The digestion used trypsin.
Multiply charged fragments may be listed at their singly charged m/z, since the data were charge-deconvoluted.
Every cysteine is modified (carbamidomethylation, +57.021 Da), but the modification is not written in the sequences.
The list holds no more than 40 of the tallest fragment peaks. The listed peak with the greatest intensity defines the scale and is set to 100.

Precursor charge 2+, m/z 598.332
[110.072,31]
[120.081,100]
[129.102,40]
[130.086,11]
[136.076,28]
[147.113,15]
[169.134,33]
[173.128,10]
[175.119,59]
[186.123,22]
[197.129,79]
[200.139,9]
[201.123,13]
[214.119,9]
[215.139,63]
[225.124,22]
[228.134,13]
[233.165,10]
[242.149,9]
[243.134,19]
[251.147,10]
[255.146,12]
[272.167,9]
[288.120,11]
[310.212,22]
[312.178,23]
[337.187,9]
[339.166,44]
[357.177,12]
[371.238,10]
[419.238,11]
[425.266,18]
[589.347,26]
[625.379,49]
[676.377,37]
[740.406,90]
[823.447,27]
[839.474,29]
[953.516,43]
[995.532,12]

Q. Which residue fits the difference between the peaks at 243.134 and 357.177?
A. Observed 114.043, residue mass 114.043, matched to asparagine (N).

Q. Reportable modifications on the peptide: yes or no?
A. The answer is no.

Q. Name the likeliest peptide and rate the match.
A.
* ELNVDSLIHR (highly likely)

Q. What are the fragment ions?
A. y1 at 175.12; y2 at 312.18; y3 at 425.27; y5 at 625.38; y6 at 740.41; y7 at 839.47; y8 at 953.52; b2 at 243.13; b3 at 357.18; b2-H2O at 225.12; b3-H2O at 339.17; a2 at 215.14; int. SL-CO at 173.13; int. NV-CO at 186.12; int. LN-CO at 200.14; int. SL at 201.12; int. NV at 214.12; int. LN at 228.13; immonium H at 110.07

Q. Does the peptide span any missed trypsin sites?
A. Zero.